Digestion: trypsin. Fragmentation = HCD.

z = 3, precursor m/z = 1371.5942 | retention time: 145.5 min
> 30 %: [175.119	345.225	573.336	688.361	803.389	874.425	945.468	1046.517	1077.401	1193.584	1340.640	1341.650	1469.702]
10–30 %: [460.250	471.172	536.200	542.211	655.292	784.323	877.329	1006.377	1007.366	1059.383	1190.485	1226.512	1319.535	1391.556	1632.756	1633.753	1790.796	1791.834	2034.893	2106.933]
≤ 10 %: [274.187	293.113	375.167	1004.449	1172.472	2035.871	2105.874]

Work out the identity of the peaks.
  175.119 y1 +R
  274.187 y2 +V
  345.225 y3 +A
  460.250 y4 +D
  573.336 y5 +L
  688.361 y6 +D
  803.389 y7 +D
  874.425 y8 +A
  945.468 y9 +A
  1046.517 y10 +T
  1193.584 y11 +F
  1340.640 y12 +F
  1469.702 y13 +E
  1632.756 y14 +Y
  2034.893 y18
  536.200 b5
  877.329 b8 +PDE
  1006.377 b9 +E
  1077.401 b10 +A
  1190.485 b11 +I
  1319.535 b12 +E
  1059.383 b10-H2O
  1172.472 b11-H2O
  293.113 internal-YE
  471.172 internal-PDEE
  542.211 internal-PDEEA
  655.292 internal-PDEEAI
  1341.650 y12 13C
  1633.753 y14 13C

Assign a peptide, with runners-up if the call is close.
EGSFDPDEEAIEAGANEVFADEGTYEFFTAADDLDAVR - high, 99%

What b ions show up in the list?
b5, b8, b9, b10, b11 and b12.

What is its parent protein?
Probable transcriptional regulatory protein Bd1964 (Bd1964, P62033, Bdellovibrio bacteriovorus), residues 142 to 179.